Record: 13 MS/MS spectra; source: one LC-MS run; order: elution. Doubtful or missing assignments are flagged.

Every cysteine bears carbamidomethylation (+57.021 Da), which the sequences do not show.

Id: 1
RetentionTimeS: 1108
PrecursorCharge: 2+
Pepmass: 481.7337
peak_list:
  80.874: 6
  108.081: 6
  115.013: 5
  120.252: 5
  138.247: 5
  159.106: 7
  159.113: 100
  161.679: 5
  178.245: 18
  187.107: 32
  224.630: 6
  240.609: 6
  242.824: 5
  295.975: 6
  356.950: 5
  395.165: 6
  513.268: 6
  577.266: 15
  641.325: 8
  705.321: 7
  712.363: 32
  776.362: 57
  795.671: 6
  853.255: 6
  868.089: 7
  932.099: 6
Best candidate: SVAQEM[+15.9949]GPK
Match probability: 90%
Modified residues: oxidation on M6
Molecular formula: C39H67N11O15S
Bonds covered: 3 of 8
Annotation: a(2) (159.113), b(2) (187.107), y(5)-CH4SO (513.268), y(5) (577.266), y(6)-CH4SO (641.325), y(6) (705.321), y(7)-CH4SO (712.363), y(7) (776.362)

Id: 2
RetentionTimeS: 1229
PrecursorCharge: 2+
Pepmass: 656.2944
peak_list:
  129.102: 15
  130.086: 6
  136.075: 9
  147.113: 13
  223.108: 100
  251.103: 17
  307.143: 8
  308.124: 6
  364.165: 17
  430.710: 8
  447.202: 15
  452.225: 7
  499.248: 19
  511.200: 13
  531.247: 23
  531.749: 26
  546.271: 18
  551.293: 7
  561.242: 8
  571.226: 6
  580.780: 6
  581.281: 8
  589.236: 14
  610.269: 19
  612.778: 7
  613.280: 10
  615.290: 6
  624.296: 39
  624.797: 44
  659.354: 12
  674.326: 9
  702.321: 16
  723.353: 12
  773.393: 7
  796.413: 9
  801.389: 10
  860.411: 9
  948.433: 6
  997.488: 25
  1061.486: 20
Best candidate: SYGGSHIVM[+15.9949]GCK
Match probability: 99%
Modified residues: oxidation on M9
Molecular formula: C54H86N16O18S2
Bonds covered: 10 of 11
Annotation: y(1)-H2O (129.102), y(1)-NH3 (130.086), Y immonium (136.075), y(1) (147.113), a(2) (223.108), b(2) (251.103), y(2) (307.143), b(3) (308.124), y(3) (364.165), y(7)^2+ (430.710), y(4)-CH4SO (447.202), y(10)-CH4SO^2+ (499.248), y(4) (511.200), y(10)^2+ (531.247), y(10)^2+ M+1 (531.749), y(5)-CH4SO (546.271), a(6) (561.242), b(6)-H2O (571.226), y(11)-CH4SO^2+ (580.780), y(11)-CH4SO^2+ M+1 (581.281), b(6) (589.236), y(5) (610.269), y(11)^2+ (612.778), y(11)^2+ M+1 (613.280), precursor-CH4SO^2+ (624.296), precursor-CH4SO^2+ M+1 (624.797), y(6)-CH4SO (659.354), a(7) (674.326), b(7) (702.321), y(6) (723.353), a(8) (773.393), y(7)-CH4SO (796.413), b(8) (801.389), y(7) (860.411), b(9) (948.433), y(10)-CH4SO (997.488), y(10) (1061.486)

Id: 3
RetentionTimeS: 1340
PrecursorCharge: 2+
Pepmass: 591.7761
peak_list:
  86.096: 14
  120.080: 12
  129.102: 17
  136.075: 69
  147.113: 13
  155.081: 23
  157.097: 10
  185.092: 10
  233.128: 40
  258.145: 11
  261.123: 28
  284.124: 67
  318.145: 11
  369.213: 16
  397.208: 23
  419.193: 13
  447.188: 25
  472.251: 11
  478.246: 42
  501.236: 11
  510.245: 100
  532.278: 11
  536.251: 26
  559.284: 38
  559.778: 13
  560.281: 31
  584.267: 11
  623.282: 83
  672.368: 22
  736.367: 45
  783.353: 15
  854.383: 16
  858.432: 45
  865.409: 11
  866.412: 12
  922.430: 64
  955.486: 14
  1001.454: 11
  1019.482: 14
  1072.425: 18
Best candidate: YPGEISGGM[+15.9949]QK
Match probability: 99%
Modified residues: oxidation on M9
Molecular formula: C50H79N13O18S
Bonds covered: 7 of 10
Annotation: L/I immonium (86.096), y(1)-H2O (129.102), Y immonium (136.075), y(1) (147.113), int. PG (155.081), a(2) (233.128), y(2)-NH3 (258.145), b(2) (261.123), int. PGE (284.124), b(3) (318.145), int. PGEI (397.208), a(4) (419.193), b(4) (447.188), y(5)-CH4SO (472.251), y(10)-CH4SO^2+ (478.246), y(10)-H2O^2+ (501.236), y(10)^2+ (510.245), y(5) (536.251), y(6)-CH4SO (559.284), precursor-CH4SO^2+ (559.778), y(6) (623.282), y(7)-CH4SO (672.368), y(7) (736.367), y(9)-CH4SO (858.432), y(8) (865.409), y(8) M+1 (866.412), y(9) (922.430), y(10)-CH4SO (955.486), y(10) (1019.482)

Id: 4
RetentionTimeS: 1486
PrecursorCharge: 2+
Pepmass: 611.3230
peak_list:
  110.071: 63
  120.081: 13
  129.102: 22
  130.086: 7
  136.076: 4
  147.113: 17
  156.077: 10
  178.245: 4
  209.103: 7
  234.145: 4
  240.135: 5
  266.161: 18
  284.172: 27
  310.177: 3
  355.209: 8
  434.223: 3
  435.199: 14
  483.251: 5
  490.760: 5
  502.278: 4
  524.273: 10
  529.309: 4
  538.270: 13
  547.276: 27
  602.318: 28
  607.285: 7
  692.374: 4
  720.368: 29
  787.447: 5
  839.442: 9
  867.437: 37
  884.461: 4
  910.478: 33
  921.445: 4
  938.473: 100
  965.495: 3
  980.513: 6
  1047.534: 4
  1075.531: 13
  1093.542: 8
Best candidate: RYDTALFAHK
Match probability: 99%
Modified residues: none
Molecular formula: C56H84N16O15
Bonds covered: 6 of 9
Annotation: H immonium (110.071), F immonium (120.081), y(1)-H2O (129.102), y(1)-NH3 (130.086), Y immonium (136.076), y(1) (147.113), int. AH (209.103), y(2)-H2O (266.161), y(2) (284.172), y(3) (355.209), b(7)^2+ (434.223), b(3) (435.199), y(4) (502.278), b(9)^2+ (538.270), precursor-H2O^2+ (602.318), b(5) (607.285), a(6) (692.374), b(6) (720.368), y(7) (787.447), a(7) (839.442), b(7) (867.437), y(8)-H2O (884.461), a(8) (910.478), b(8)-NH3 (921.445), b(8) (938.473), y(9)-H2O (1047.534), b(9) (1075.531)

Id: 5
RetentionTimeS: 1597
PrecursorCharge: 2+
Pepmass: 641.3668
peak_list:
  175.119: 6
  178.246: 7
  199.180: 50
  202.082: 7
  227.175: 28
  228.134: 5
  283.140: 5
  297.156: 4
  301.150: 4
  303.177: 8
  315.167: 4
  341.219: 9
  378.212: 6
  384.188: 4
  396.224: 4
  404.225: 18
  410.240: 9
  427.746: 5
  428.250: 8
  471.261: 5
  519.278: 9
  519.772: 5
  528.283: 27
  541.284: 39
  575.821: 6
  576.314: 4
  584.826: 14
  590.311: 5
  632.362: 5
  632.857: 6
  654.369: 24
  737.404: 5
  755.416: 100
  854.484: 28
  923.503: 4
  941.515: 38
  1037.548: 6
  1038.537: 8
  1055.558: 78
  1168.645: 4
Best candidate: LLNSVTIHTGAR
Match probability: 99%
Modified residues: none
Molecular formula: C55H96N18O17
Bonds covered: 10 of 11
Annotation: y(1) (175.119), a(2) (199.180), int. NS (202.082), b(2) (227.175), int. LN (228.134), int. NSV-H2O (283.140), int. LNS-H2O (297.156), int. NSV (301.150), y(3) (303.177), int. LNS (315.167), b(3) (341.219), y(7)^2+ (378.212), y(4) (404.225), b(4)-H2O (410.240), y(8)^2+ (427.746), b(4) (428.250), y(9)^2+ (471.261), y(10)-H2O^2+ (519.278), y(10)-NH3^2+ (519.772), y(10)^2+ (528.283), y(5) (541.284), y(11)-H2O^2+ (575.821), y(11)-NH3^2+ (576.314), y(11)^2+ (584.826), precursor-H2O^2+ (632.362), precursor-NH3^2+ (632.857), y(6) (654.369), y(7)-H2O (737.404), y(7) (755.416), y(8) (854.484), y(9)-H2O (923.503), y(9) (941.515), y(10)-H2O (1037.548), y(10)-NH3 (1038.537), y(10) (1055.558), y(11) (1168.645)

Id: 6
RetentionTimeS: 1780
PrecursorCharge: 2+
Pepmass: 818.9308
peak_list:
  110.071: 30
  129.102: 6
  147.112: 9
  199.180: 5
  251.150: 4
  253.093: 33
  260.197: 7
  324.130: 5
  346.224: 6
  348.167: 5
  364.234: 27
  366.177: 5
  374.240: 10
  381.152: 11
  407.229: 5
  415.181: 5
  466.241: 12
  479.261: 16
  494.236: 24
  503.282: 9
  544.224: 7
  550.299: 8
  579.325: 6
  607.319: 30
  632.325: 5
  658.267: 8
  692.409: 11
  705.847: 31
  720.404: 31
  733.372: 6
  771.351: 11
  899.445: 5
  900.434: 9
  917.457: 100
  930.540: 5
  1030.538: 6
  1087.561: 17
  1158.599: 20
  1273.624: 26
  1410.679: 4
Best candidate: LLHDAGIPSTEENLK
Match probability: 99%
Modified residues: none
Molecular formula: C71H117N19O25
Bonds covered: 12 of 14
Annotation: H immonium (110.071), y(1)-H2O (129.102), y(1) (147.112), a(2) (199.180), int. LH (251.150), int. HD (253.093), y(2) (260.197), int. HDA (324.130), b(3)-H2O (346.224), b(3) (364.234), int. LHD (366.177), y(3) (374.240), int. HDAG (381.152), int. PSTE (415.181), b(4) (479.261), y(4) (503.282), int. PSTEE (544.224), b(5) (550.299), a(6) (579.325), b(6) (607.319), y(5) (632.325), int. PSTEEN (658.267), a(7) (692.409), y(13)^2+ (705.847), b(7) (720.404), y(6) (733.372), y(8)-H2O (899.445), y(8)-NH3 (900.434), y(8) (917.457), y(9) (1030.538), y(10) (1087.561), y(11) (1158.599), y(12) (1273.624), y(13) (1410.679)

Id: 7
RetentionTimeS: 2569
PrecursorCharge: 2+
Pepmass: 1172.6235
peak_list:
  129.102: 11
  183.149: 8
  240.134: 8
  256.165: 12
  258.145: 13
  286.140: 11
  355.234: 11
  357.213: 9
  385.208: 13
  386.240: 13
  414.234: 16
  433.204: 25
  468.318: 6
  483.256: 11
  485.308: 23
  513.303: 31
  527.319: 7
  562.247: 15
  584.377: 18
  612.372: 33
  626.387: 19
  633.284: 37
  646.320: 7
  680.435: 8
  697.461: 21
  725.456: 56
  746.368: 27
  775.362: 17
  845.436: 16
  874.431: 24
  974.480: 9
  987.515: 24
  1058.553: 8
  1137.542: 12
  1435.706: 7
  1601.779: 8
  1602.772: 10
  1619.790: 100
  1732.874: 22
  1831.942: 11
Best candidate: KEGVVVLPSGLQYEVIAEGNDK
Match probability: 99%
Modified residues: none
Molecular formula: C104H170N26O35
Bonds covered: 13 of 21
Annotation: y(1)-H2O (129.102), b(2)-H2O (240.134), int. GVV (256.165), b(2) (258.145), int. EGV (286.140), int. GVVV (355.234), int. EGVV (385.208), a(4) (386.240), b(4) (414.234), y(4) (433.204), int. PSGLQ (483.256), a(5) (485.308), b(5) (513.303), y(5) (562.247), a(6) (584.377), b(6) (612.372), y(6) (633.284), int. PSGLQY (646.320), a(7) (697.461), b(7) (725.456), y(7) (746.368), y(8) (845.436), y(9) (974.480), y(10) (1137.542), y(13) (1435.706), y(15)-H2O (1601.779), y(15)-NH3 (1602.772), y(15) (1619.790), y(16) (1732.874), y(17) (1831.942)

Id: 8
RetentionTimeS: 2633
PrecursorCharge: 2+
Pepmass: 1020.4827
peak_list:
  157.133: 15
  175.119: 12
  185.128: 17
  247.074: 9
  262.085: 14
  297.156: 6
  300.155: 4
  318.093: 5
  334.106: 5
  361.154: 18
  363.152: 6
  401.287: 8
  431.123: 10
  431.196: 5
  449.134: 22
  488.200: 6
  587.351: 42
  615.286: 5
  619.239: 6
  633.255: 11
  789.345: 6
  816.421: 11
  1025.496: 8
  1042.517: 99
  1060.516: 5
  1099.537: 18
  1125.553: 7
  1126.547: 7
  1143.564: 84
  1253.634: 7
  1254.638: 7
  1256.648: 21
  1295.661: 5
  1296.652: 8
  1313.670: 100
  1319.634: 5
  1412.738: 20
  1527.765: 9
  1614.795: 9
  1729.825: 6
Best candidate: M[+15.9949]NVYTVGM[+15.9949]ATQGFANYLK
Match probability: 60%
Competing matches: anything else - 40%
Annotation: b(2) (262.085), b(3)-CH4SO (297.156), b(3) (361.154)

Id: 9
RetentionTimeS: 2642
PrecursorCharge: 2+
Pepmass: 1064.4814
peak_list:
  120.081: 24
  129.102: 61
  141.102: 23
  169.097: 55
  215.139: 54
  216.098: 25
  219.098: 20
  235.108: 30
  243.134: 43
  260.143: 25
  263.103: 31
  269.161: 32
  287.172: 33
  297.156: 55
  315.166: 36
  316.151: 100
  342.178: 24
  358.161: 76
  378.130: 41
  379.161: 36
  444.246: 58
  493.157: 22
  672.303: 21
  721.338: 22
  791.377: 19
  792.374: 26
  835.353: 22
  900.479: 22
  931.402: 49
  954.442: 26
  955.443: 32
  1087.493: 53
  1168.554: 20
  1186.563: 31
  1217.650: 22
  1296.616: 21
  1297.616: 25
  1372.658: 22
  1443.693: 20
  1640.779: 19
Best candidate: LEDFDDVQNVYTNMKPAE
Match probability: 90%
Modified residues: none
Molecular formula: C92H138N22O34S
Bonds covered: 5 of 17
Annotation: F immonium (120.081), a(2) (215.139), y(2) (219.098), b(2) (243.134), y(3) (316.151), int. VQN (342.178), b(3) (358.161), int. DFD (378.130), int. YTN (379.161), y(4) (444.246), int. DFDD (493.157), y(6)-NH3 (672.303), b(16)^2+ (955.443)

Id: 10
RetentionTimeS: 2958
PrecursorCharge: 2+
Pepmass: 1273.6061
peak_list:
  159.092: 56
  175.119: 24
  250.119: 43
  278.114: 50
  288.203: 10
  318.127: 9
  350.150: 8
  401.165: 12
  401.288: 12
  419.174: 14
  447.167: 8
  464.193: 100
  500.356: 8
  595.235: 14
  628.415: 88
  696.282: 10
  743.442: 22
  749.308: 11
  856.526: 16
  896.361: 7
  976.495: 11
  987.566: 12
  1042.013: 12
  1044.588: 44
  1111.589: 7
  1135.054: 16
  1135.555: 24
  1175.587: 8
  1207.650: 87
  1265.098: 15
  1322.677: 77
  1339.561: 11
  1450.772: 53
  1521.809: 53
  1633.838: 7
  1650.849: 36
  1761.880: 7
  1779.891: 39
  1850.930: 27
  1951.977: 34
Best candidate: NYWMTAEEAKDYGMIDQVLIR
Match probability: 99%
Modified residues: none
Molecular formula: C113H172N28O35S2
Bonds covered: 19 of 20
Annotation: W immonium (159.092), y(1) (175.119), a(2) (250.119), b(2) (278.114), y(2) (288.203), int. WM (318.127), int. YW (350.150), int. AEEA (401.165), y(3) (401.288), int. WMT (419.174), b(3)-NH3 (447.167), b(3) (464.193), y(4) (500.356), b(4) (595.235), y(5) (628.415), b(5) (696.282), y(6) (743.442), b(6)-H2O (749.308), y(7) (856.526), b(7) (896.361), y(17)^2+ (976.495), y(8) (987.566), y(18)^2+ (1042.013), y(9) (1044.588), y(19)^2+ (1135.054), y(19)^2+ M+1 (1135.555), y(10) (1207.650), precursor-NH3^2+ (1265.098), y(11) (1322.677), b(11) (1339.561), y(12) (1450.772), y(13) (1521.809), y(14)-NH3 (1633.838), y(14) (1650.849), y(15)-H2O (1761.880), y(15) (1779.891), y(16) (1850.930), y(17) (1951.977)

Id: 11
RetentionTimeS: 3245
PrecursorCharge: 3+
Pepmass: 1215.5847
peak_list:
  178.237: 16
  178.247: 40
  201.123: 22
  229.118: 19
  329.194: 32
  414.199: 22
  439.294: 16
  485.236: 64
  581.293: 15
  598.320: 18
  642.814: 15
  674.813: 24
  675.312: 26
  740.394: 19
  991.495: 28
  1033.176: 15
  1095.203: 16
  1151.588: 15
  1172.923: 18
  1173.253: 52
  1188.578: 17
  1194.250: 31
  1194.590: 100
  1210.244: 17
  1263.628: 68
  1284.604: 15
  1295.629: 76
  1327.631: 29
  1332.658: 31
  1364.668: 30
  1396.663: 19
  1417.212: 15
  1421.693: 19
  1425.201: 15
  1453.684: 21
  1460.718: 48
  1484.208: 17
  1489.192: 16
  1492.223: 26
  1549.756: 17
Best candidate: DIANAIAANHPEAYLM[+15.9949]MLLIDERPEEVTDM[+15.9949]AR
Match probability: 30%
Competing matches: DIANAIAANHPEAYLMM[+15.9949]LLIDERPEEVTDM[+15.9949]AR - 30%; anything else - 40%
The fragments leave the site open.
Annotation, taking the likeliest candidate: a(2) (201.123), b(2) (229.118), y(3)-CH4SO (329.194), b(4) (414.199), b(5) (485.236), b(6)-NH3 (581.293), b(6) (598.320), y(11)-CH4SO^2+ (642.814), y(11)^2+ (674.813), y(11)^2+ M+1 (675.312), b(8) (740.394), b(10) (991.495), precursor-CH4SO^3+ (1194.250), precursor-CH4SO^3+ M+1 (1194.590), y(22)-CH4SO^2+ (1295.629), y(22)^2+ (1327.631)

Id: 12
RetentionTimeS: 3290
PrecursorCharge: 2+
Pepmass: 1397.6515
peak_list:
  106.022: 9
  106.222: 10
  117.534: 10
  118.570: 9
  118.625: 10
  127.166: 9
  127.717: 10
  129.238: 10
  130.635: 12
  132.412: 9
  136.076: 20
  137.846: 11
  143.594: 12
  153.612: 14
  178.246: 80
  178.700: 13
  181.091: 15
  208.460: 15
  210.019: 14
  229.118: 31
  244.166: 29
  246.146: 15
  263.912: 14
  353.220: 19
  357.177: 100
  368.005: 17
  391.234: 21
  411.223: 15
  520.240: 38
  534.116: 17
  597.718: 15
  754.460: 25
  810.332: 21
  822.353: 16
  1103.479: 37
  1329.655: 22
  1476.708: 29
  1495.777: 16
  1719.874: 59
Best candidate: DLQYYCMTPYDASFEGVHILFPK
Match probability: 90%
Modified residues: only the fixed ones
Molecular formula: C130H184N28O37S2
Bonds covered: 7 of 22
Annotation: Y immonium (136.076), b(2) (229.118), y(2) (244.166), b(3) (357.177), y(3) (391.234), b(4) (520.240), y(6) (754.460), y(15) (1719.874)

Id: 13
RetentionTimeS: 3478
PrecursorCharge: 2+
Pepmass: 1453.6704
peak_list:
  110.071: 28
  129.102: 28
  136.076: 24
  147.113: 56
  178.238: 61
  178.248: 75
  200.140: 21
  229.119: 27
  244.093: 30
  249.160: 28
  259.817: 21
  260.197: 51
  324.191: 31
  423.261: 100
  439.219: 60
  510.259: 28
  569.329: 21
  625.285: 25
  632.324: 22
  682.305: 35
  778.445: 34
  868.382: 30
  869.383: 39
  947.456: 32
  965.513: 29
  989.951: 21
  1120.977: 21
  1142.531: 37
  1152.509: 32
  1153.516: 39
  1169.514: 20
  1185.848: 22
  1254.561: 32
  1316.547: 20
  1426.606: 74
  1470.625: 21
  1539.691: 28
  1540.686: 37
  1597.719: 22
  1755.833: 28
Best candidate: [-17.0265]-QVLDADGWFHTGDLGTMDADQNIYIK
Match probability: 90%
Modified residues: cyclisation to pyroglutamate on the N-terminus
Molecular formula: C129H188N32O43S
Bonds covered: 11 of 25
Annotation: H immonium (110.071), y(1)-H2O (129.102), Y immonium (136.076), y(1) (147.113), int. ADG (244.093), y(2) (260.197), b(3) (324.191), y(3) (423.261), b(4) (439.219), b(5) (510.259), b(6) (625.285), b(7) (682.305), y(6) (778.445), b(8) (868.382), b(10) (1152.509), b(10) M+1 (1153.516)

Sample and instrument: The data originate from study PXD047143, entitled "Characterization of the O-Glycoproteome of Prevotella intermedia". In terms of species, the sample is from Prevotella intermedia ATCC 25611 = DSM 20706. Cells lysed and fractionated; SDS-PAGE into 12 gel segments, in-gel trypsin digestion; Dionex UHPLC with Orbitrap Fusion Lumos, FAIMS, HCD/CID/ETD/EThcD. Experimental condition: strain: ATCC 25611. The enzyme used for digestion was trypsin. MS/MS on Orbitrap Fusion Lumos, fragmentation by HCD.